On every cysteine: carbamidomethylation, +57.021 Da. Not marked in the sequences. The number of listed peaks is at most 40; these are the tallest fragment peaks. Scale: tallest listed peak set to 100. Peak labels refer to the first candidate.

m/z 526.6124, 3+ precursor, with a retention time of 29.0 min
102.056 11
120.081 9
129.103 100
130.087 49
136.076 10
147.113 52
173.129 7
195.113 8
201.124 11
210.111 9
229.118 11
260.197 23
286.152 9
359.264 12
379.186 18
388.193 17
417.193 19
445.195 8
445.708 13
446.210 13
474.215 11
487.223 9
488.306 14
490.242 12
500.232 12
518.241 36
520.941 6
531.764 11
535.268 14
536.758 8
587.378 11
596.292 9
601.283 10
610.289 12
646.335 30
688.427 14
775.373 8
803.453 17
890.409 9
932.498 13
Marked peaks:
- y1 +K, 147.113
- y2 +L, 260.197
- y3 +V, 359.264
- y4 +E, 488.306
- y5 +V, 587.378
- y6 +T, 688.427
- y7 +D, 803.453
- y8 +E, 932.498
- b2 +RE, 286.152
- b3 +M, 417.193
- b4 +T, 518.241
- b5 +K, 646.335
- b6 +E, 775.373
- b6++, 388.193
- b7 +D, 890.409
- b7++, 445.708
- b10++ +TVE, 610.289
- y1-H2O, 129.103
- y1-NH3, 130.087
- b4-H2O, 500.232
- b6-H2O++, 379.186
- b8-H2O++, 487.223
- b9-H2O++, 536.758
- b10-H2O++, 601.283
- a4, 490.242
- p-NH3+++, 520.941
- internal TV-CO, 173.129
- internal TV, 201.124
- internal VE, 229.118
- internal EDTV, 445.195
- imm(E), 102.056
- b7++ isotope, 446.210
Rank 1: REMTKEDTVEVLK
Assignment confidence: very high
Modifications: none
Error: +1.5 ppm
Matched intensity: 88%
Bonds covered: 11 of 12
Protein match: 5-nitroimidazole antibiotic resistance protein (CD630_14590, Q18BX7)
Protein positions: 10-22
Species: Clostridioides difficile
Measured neutral mass: 1576.815 Da
Stretches of unproven order: R1-E2

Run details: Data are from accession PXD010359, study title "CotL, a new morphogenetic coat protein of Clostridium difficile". Source organism: Clostridioides difficile 630. Spore protein pellets in 8 M urea/100 mM NH4HCO3, sonicated, reduced (TCEP), alkylated (iodoacetamide), digested with Lys-C then trypsin, C18 desalted; nLC-1000 coupled to Q Exactive HF, DDA. Sample conditions: strain: 630; material: spores; extract: total spore proteins, urea 8 M. Enzymatic digestion was performed using trypsin. Recorded with HCD fragmentation (instrument: Q Exactive HF).